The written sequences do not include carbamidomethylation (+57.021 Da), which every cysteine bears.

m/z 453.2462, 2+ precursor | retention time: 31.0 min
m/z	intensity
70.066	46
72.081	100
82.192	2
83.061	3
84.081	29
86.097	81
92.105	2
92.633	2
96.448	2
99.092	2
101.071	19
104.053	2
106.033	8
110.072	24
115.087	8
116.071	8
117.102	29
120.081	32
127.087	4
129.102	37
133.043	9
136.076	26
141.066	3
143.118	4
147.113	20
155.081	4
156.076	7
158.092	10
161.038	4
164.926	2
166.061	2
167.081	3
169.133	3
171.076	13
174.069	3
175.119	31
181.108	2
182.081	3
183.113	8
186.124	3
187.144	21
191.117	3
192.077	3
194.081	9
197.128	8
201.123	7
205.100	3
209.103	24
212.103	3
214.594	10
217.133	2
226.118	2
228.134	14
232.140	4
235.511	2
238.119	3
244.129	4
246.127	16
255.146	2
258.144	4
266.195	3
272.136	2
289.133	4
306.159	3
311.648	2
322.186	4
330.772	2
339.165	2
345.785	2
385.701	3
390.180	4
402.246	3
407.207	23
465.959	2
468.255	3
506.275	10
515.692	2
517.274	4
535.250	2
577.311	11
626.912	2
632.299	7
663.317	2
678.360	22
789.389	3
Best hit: VQTAVTMR
Certainty: confident, 99%
Modified residues: none; Error: -2.4 ppm; Explained intensity: 29%; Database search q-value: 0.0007; Taxon: Saccharomyces cerevisiae; Measured neutral mass: 904.478 Da; Stretches of unproven order: V1-Q2
Peak annotations:
- 72.081: immonium V
- 175.119: y1+
- 407.207: y3+
- 678.360: y6+
- 101.071: immonium Q
- 228.134: b2+
- 577.311: y5+
- 158.092: y1-NH3+
- 506.275: y4+
- 289.133: y2-NH3+
- 390.180: y3-NH3+
- 306.159: y2+
- 789.389: y7-NH3+
- 104.053: immonium M

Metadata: The analysed material came from Saccharomyces cerevisiae. Cells lysed by sonication in ProteaseMAX, reduced, alkylated, trypsin digested, desalted on Oasis HLB. Nano LC C18 (120 min gradient) on Q Exactive HF, DDA top 15. Proteolysis was carried out with trypsin. Source instrument: Q Exactive HF.